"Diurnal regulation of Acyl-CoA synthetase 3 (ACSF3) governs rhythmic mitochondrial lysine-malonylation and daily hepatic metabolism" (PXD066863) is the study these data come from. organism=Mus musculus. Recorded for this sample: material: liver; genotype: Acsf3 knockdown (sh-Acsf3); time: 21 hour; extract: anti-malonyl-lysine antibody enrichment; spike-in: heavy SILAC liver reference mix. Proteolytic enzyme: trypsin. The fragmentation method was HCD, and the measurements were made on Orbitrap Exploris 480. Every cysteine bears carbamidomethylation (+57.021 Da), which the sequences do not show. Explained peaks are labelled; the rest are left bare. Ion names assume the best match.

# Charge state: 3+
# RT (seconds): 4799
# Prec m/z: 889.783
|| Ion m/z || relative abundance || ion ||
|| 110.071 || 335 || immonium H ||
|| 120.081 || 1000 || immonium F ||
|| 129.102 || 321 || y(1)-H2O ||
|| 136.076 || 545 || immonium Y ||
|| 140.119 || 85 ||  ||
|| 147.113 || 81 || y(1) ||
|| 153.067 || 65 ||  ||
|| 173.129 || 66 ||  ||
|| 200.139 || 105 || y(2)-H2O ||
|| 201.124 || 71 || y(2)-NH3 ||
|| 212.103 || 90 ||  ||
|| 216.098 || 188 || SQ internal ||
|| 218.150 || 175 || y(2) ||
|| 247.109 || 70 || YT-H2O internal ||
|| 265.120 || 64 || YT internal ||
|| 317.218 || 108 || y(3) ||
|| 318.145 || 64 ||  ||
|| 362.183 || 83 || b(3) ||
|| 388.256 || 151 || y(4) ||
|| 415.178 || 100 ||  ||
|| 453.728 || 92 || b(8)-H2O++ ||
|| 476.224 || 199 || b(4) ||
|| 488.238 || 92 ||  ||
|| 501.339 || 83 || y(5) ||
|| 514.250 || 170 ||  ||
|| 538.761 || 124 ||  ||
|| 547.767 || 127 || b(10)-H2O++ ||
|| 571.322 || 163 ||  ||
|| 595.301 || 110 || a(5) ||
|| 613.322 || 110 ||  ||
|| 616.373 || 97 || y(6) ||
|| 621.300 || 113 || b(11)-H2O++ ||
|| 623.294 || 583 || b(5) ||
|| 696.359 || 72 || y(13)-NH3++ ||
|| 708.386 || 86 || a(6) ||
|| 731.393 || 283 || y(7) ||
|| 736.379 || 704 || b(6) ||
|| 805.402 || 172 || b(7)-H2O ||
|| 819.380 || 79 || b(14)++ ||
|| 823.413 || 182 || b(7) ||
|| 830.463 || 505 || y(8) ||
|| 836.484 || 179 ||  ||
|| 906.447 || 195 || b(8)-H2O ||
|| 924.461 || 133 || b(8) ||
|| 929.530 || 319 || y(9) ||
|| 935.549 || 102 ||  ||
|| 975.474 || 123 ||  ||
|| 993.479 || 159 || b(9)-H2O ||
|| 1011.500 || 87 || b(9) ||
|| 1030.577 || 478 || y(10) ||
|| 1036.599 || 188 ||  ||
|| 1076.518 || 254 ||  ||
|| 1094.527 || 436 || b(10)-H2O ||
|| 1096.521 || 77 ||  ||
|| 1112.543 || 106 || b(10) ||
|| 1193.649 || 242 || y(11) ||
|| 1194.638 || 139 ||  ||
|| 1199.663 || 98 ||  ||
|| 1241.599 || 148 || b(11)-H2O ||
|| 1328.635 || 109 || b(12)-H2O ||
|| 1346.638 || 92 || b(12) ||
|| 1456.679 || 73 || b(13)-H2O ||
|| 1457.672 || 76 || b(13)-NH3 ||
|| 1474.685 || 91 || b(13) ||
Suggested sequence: [Gln->pyro-Glu]-QIHNFISTSTFSQYTVVDDIAVAK
Estimated probability: 0.99
Not ruled out: none in contention
PTMs: cyclisation to pyroglutamate on the N-terminus
Elemental formula: C121H183N29O39
Monoisotopic mass: 2666.3228 Da
Share of listed intensity explained: 81%
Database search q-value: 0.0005
Organism: Mus musculus
Precursor neutral mass: 2666.327 Da
Residues whose order the peaks leave open: Q1-H3, F11-S12